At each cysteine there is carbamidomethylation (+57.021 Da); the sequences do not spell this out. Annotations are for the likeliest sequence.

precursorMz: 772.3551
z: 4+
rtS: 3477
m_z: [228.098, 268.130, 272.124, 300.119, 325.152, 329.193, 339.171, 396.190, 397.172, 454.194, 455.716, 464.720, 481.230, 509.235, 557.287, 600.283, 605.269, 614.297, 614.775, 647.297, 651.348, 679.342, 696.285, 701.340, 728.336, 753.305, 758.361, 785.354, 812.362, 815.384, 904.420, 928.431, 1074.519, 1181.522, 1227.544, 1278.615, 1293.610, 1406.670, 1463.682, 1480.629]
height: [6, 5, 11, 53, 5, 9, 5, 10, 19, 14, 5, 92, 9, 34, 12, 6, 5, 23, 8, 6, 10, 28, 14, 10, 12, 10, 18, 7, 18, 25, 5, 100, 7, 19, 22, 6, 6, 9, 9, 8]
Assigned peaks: P(ox)GG internal at 228.098, P(ox)GP internal at 268.130, P(ox)GE internal at 300.119, GPP(ox)G internal at 325.152, y3 at 329.193, P(ox)GPQ internal at 396.190, PP(ox)GE internal at 397.172, y10-H2O^2 at 455.716, y10^2 at 464.720, P(ox)GPP(ox)GA internal at 509.235, y5 at 557.287, y13-H2O^2 at 605.269, a8 at 651.348, b8 at 679.342, y7 at 701.340, y8 at 758.361, y17^2 at 812.362, y9 at 815.384, y10 at 928.431, b12 at 1074.519, y13 at 1227.544, b14 at 1278.615, b15 at 1406.670, b16 at 1463.682
Hits: {"GLP(ox)GPP(ox)GAP(ox)GPQGFQGPP(ox)GEP(ox)GEP(ox)GGSGPMGPR": "30%", "something unlisted": "70%"}

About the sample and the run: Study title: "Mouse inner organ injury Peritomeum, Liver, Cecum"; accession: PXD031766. Origin (species): Mus musculus. NHS-EZ-LINK biotin-labeled matrix pulled down with streptavidin; FASP digestion with Lys-C and trypsin; nano-LC C18 (HSS T3, 105 min gradient) on Q Exactive HF, data-dependent top 10, label-free quantification. The sample: strain: C57BL/6J; genotype: wild type; material: peritoneum; site: distant wound; treatment: surface matrix labeling with NHS-biotin and distant injury; time: 24 hours post injury; extract: streptavidin pulldown of biotin-labeled matrix. Proteolytic enzyme: trypsin. Measured on Q Exactive HF (HCD).